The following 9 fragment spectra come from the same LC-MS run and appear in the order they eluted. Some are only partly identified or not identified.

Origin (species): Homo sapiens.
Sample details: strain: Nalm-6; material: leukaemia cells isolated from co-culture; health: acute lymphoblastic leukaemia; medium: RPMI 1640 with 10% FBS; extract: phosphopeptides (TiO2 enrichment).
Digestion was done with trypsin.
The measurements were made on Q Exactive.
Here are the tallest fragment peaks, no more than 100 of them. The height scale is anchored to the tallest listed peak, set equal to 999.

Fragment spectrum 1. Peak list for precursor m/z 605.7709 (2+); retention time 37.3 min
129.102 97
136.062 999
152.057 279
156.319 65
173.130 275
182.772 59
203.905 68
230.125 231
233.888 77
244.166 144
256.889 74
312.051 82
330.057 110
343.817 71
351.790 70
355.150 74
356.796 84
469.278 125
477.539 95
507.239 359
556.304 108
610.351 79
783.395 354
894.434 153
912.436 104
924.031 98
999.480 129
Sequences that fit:
* LSESS[Phospho]ASPQPK, weak
* LSES[Phospho]SASPQPK, very weak
* LSESSAS[Phospho]PQPK, very weak
The doubt is over which residue is modified.
Protein match: MSL complex subunit 3 (MSL3, Q8N5Y2)
Marked peaks (first sequence):
y(1)-18	129.102
a(2)	173.130
y(2)	244.166
y(4)	469.278
y(5)	556.304
y(8)-98	783.395
y(9)-98	912.436
y(10)-98	999.480

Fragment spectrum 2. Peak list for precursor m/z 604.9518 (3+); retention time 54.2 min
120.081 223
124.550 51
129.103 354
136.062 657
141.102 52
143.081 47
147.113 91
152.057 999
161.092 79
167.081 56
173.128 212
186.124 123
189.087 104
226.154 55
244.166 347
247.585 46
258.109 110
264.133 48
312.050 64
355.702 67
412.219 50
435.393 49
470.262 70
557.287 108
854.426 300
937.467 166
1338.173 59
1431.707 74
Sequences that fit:
* TSSAFVGKT[Phospho]PEASPEPK, strong
Elemental formula: C76H122N19O30P; Protein match: 26S proteasome non-ATPase regulatory subunit 1 (PSMD1, Q99460); Order not fixed by the main ion series: T1-S2, S3-T9, P10-S13, P14-E15
Marked peaks:
F immonium	120.081
y(1)-18	129.103
y(1)	147.113
a(2)	161.092
b(2)	189.087
y(2)-18	226.154
y(2)	244.166
b(3)-18	258.109
y(4)	470.262
y(8)	854.426
y(9)-98	937.467

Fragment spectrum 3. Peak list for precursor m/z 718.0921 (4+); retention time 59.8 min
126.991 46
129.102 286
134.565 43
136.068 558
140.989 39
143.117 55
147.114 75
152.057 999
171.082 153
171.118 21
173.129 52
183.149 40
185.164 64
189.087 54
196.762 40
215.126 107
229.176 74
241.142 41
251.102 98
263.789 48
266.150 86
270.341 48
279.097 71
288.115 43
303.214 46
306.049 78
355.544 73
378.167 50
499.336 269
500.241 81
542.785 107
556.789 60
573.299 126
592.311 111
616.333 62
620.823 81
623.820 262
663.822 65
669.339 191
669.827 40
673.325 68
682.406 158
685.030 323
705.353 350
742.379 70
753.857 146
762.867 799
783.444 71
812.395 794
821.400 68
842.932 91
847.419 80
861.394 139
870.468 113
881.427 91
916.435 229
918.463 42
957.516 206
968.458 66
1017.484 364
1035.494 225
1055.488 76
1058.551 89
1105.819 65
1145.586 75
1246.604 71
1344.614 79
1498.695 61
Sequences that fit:
* KVTGTEGSSSTLVDYTSTSSTGGS[Phospho]PVRK, very strong
Elemental formula: C115H194N33O50P; Protein match: E3 ubiquitin-protein ligase RBBP6 (RBBP6, Q7Z6E9); Order not fixed by the main ion series: K1-E6, G7-S9, S10-T11, V13-Y15, T16-T18, T21-S24, P25-V26
Marked peaks:
y(1)-18	129.102
y(1)	147.114
int ST	189.087
int DY-28	251.102
int DY	279.097
y(2)	303.214
int VDY	378.167
y(4)	499.336
y(12)-98^2+	573.299
b(6)	616.333
y(13)-98^2+	623.820
b(14)-17^2+	673.325
y(7)-98	682.406
y(6)-18	705.353
b(8)-18	742.379
y(15)-98^2+	762.867
y(8)-98	783.444
y(16)-98^2+	812.395
b(9)	847.419
y(16)^2+	861.394
y(8)	881.427
b(10)-18	916.435
y(10)-98	957.516
y(9)	968.458
b(11)-18	1017.484
b(11)	1035.494
y(10)	1055.488
y(11)-98	1058.551
y(12)-98	1145.586
y(13)	1344.614

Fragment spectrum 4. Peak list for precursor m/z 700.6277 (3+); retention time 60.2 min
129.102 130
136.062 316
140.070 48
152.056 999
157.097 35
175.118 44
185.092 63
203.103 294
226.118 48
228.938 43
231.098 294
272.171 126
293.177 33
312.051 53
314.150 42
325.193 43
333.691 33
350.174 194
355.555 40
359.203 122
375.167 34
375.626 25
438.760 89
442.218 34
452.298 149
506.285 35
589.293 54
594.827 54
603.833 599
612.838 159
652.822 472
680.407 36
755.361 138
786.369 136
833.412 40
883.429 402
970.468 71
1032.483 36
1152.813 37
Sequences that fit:
* TEMDKS[Phospho]PFNSPSPQDSPR, moderate
* TEMDKSPFNS[Phospho]PSPQDSPR, very weak
The doubt is over which residue is modified.
Protein match: Nuclear factor 1 C-type (NFIC, P08651)
Marked peaks (first sequence):
y(1)	175.118
a(2)	203.103
b(2)	231.098
y(2)	272.171
y(6)^2+	350.174
y(3)	359.203
int MDK	375.167
y(8)^2+	442.218
y(7)	786.369
y(8)	883.429
y(9)	970.468

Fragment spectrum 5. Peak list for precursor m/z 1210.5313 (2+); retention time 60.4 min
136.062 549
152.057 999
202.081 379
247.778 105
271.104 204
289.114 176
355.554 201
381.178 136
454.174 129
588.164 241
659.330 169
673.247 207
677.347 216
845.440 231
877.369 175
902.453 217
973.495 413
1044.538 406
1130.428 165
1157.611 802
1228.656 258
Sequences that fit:
* KSVSTSSPAGAAIASTSGASNNSSS[Phospho]N, moderate
* KSVSTSSPAGAAIASTSGASNNSS[Phospho]SN, very weak
The doubt is over which residue is modified.
Marked peaks (first sequence):
y(2)-98	202.081
y(3)-98	289.114
y(5)	588.164
b(7)-18	659.330
b(7)	677.347
b(9)	845.440
b(10)	902.453
b(11)	973.495
b(12)	1044.538
b(13)	1157.611
b(14)	1228.656

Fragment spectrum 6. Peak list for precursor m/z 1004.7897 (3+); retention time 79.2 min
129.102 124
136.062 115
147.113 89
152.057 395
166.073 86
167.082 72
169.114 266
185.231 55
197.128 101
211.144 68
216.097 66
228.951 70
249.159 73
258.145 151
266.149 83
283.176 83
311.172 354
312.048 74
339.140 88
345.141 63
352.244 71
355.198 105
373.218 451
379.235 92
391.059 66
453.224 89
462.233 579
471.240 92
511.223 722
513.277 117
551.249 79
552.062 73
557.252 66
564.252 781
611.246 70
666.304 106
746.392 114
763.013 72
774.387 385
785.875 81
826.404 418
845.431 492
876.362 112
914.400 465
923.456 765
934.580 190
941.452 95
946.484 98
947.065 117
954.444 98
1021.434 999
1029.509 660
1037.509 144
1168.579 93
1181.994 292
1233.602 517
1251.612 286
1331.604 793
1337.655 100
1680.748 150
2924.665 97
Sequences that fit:
* HGGSPQPLATT[Phospho]PLSQEPVNPPSEAS[Phospho]PTR, moderate
* HGGSPQPLATTPLS[Phospho]QEPVNPPSEAS[Phospho]PTR, very weak
* HGGSPQPLAT[Phospho]TPLSQEPVNPPSEAS[Phospho]PTR, very weak
The doubt is over which residue is modified.
Protein match: Serine/arginine repetitive matrix protein 2 (SRRM2, Q9UQ35)
Marked peaks (first sequence):
int PV	197.128
int PL	211.144
int SQ	216.097
int PVN	311.172
b(4)	339.140
int SQE	345.141
y(3)	373.218
y(9)-98^2+	462.233
y(9)^2+	511.223
y(5)-98	513.277
b(6)	564.252
y(5)	611.246
y(12)^2+	666.304
a(8)	746.392
b(8)	774.387
y(8)-98	826.404
b(9)	845.431
y(9)-98	923.456
b(10)	946.484
y(9)	1021.434
b(11)-98	1029.509
y(10)-98	1037.509
y(12)-98	1233.602
y(12)	1331.604

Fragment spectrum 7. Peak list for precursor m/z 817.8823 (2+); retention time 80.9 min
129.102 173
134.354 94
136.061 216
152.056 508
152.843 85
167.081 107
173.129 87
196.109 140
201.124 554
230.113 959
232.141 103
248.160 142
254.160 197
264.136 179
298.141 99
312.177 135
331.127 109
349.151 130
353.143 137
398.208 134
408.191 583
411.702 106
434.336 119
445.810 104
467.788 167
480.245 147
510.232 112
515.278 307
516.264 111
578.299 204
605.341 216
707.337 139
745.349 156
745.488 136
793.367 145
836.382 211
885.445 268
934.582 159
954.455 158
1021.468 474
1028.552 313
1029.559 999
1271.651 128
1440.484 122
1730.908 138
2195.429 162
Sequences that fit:
* GVGS[Phospho]PEPGPTAPYLGR, weak
Marked peaks:
a(2)	129.102
b(3)-18	196.109
y(2)	232.141
y(5)	605.341
y(10)	1028.552

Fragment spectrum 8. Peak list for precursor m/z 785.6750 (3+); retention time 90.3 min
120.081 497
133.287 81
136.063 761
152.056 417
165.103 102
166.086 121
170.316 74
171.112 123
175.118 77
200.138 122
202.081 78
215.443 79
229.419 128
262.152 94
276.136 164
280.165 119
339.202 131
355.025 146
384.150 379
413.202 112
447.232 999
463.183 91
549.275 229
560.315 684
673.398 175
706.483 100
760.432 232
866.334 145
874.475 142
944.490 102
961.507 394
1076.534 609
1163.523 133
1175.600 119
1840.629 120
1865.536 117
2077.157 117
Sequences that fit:
* FQSDSSS[Phospho]YPTVDSNSLLGQSR, very weak
* FQS[Phospho]DSSSYPTVDSNSLLGQSR, very weak
* FQSDSSSY[Phospho]PTVDSNSLLGQSR, very weak
* FQSDSS[Phospho]SYPTVDSNSLLGQSR, very weak
The doubt is over which residue is modified.
Marked peaks (first sequence):
F immonium	120.081
int LG	171.112
y(1)	175.118
int SN	202.081
y(2)	262.152
b(2)	276.136
int PTVD	413.202
y(4)	447.232
y(5)	560.315
y(6)	673.398
y(7)	760.432
y(8)	874.475
y(9)	961.507
y(10)	1076.534
y(11)	1175.600

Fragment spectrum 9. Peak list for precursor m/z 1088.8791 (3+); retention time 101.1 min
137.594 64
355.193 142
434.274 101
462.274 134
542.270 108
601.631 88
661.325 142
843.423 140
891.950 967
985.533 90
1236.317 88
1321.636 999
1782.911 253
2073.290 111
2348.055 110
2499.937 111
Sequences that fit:
* [Gln->pyro-Glu]-QKS[Phospho]PPAAVAVAVSAAAPPPAVPC[Carbamidomethyl]APAENAPAPAR, weak
Marked peaks:
int PPPAV	462.274
b(11)^2+	542.270
y(13)^2+	661.325
y(17)^2+	843.423
y(18)^2+	891.950
b(11)-98	985.533
y(13)	1321.636
y(18)	1782.911